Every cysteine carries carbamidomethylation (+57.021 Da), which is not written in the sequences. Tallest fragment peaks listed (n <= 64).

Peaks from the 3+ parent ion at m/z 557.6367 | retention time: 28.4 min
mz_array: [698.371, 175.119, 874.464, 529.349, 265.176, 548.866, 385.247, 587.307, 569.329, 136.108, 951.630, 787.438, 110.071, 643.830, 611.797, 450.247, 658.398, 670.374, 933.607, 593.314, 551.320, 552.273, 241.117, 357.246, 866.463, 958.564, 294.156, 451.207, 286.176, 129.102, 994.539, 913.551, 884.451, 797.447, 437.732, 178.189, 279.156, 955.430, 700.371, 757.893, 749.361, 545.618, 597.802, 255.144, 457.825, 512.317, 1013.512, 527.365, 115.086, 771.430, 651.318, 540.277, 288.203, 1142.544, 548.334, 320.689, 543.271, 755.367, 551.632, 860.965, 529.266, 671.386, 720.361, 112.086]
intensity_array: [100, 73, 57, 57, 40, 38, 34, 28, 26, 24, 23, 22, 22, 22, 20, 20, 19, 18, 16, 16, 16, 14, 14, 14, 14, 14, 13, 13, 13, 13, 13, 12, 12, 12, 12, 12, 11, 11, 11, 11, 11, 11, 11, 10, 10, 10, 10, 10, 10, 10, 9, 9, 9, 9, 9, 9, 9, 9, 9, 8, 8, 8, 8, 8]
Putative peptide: K(me2)EVPSEVSEEPTK(me2)R
Certainty: 80%
Alternatives: (me2)-KEVPSEVSEEPTK(me2)R [5%]
Fragment annotation for the leading candidate: imm. R-NH3 at 112.086 | y1 at 175.119 | y4 2+ at 265.176 | b2 at 286.176 | y5-H2O 2+ at 320.689 | a3 at 357.246 | b3 at 385.247 | y7 2+ at 437.732 | y4-NH3 at 512.317 | y4 at 529.349 | y9-NH3 2+ at 543.271 | b5-H2O at 551.320 | p-H2O 3+ at 551.632 | b5 at 569.329 | b11-NH3 2+ at 611.797 | y11 2+ at 643.830 | y5 at 658.398 | a6 at 670.374 | b6 at 698.371 | y13-NH3 2+ at 749.361 | y13 2+ at 757.893 | y6 at 787.438 | b7 at 797.447 | b8-H2O at 866.463 | y7 at 874.464 | b9 at 1013.512 | b10 at 1142.544

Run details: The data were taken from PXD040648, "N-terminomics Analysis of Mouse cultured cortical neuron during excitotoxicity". The sample originates from Mus musculus. The digest was prepared with trypsin. Fragmentation by HCD; spectra measured on LTQ Orbitrap.